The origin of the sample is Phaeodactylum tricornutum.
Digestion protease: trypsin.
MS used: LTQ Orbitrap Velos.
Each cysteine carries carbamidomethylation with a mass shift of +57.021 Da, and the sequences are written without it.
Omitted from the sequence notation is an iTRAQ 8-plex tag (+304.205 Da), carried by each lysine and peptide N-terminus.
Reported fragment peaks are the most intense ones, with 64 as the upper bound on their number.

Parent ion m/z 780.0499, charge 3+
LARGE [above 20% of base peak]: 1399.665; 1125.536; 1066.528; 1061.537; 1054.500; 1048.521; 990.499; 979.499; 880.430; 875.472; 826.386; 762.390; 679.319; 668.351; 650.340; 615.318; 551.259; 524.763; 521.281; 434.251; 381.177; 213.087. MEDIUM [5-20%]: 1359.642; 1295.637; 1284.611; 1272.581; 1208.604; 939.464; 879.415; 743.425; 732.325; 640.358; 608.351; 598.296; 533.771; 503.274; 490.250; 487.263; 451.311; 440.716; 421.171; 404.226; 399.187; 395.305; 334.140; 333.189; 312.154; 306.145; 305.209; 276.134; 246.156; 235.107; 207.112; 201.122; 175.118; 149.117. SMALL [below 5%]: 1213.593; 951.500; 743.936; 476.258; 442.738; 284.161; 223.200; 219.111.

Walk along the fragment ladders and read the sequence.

The precursor ion (m/z 780.0499, charge 3+) has a neutral mass of 2337.128 Da.

y series, C-terminal end first, starting from the mass of water plus a proton (19.018):
y1 175.118: +156.100 = R
y2 246.156: +71.038 = A
y3 333.189: +87.033 = S
y4 404.226: +71.037 = A
y5 551.259: +147.033 = M(+15.99)
y6 679.319: +128.060 = Q
y7 826.386: +147.067 = F
y8 939.464: +113.078 = L/I
y9 1054.500: +115.036 = D
y10 1125.536: +71.036 = A
y12 1359.642: +234.106 = possibly A + Y, or F + S, or H + P
Beyond the last y ion, up to the whole peptide (MH+): 978.49 = a gap (residues unknown)

b fragments, read from the N-terminus, starting with one proton (1.007):
b1 434.251: +433.244 = E with the terminal +304.21
b2 521.281: +87.030 = S
b3 668.351: +147.070 = F
b5 880.430: +212.079 = possibly D + P
b6 979.499: +99.069 = V
b7 1066.528: +87.029 = S
b8 1213.593: +147.065 = F
b ion 1399.665: +186.072 = possibly W, or A + D, or E + G

Partial sequence: ESF(212.079 Da)VSFADLFQM[Oxidation]ASAR. L is written for L/I.

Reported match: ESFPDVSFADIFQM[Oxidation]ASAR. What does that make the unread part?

- PD: calculated 212.080, observed 212.079
Peptide mass: 2337.125 Da (calculated).

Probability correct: 0.99
Fragment ions:
y1: 175.12
int. SF-CO: 207.11
int. PD: 213.09
int. FA: 219.11
int. SF: 235.11
y2: 246.16
y5++: 276.13
intact tag: 305.21
int. SFA: 306.15
int. PDV: 312.15
y3: 333.19
int. FAD: 334.14
int. PDVS: 399.19
y4: 404.23
int. SFAD: 421.17
b1: 434.25
y5-CH4SO: 487.26
b2-H2O: 503.27
b2: 521.28
y5: 551.26
y6-CH4SO: 615.32
a3: 640.36
b3-H2O: 650.34
b3: 668.35
y6: 679.32
y7-CH4SO: 762.39
y7: 826.39
y8-CH4SO: 875.47
b5: 880.43
y8: 939.46
a6: 951.50
b6: 979.50
y9-CH4SO: 990.50
b7-H2O: 1048.52
y9: 1054.50
y10-CH4SO: 1061.54
b7: 1066.53
y10: 1125.54
y11-CH4SO: 1208.60
b8: 1213.59
y11: 1272.58
y12-CH4SO: 1295.64
y12: 1359.64
b10: 1399.67